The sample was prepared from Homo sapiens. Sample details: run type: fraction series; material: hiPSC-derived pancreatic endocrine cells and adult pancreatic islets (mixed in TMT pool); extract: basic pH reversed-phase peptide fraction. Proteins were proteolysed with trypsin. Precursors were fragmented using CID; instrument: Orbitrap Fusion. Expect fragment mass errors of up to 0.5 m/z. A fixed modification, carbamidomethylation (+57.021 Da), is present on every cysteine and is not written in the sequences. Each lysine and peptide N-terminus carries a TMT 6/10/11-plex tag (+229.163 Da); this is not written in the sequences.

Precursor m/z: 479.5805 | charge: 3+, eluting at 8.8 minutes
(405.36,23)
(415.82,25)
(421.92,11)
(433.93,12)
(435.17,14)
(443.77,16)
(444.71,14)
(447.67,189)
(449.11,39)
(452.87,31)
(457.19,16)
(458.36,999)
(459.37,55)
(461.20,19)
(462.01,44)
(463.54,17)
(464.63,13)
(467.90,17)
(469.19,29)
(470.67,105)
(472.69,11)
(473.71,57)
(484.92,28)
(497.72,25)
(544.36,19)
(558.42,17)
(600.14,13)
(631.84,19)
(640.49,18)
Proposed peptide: QRPQGGDFM[Oxidation]R [fairly high]
Modifications: oxidation on M9 | Chemical formula: C57[13C]4H98N19[15N]O18S | Calculated mass: 1435.7193 Da | Precursor mass error: +0.2 ppm | Matched intensity: 3% | Protein: NPC intracellular cholesterol transporter 1 (NPC1, O15118) | Species: Homo sapiens | Precursor neutral mass: 1435.720 Da
Fragment annotation: y3 = 469.19 | b7^2 = 484.92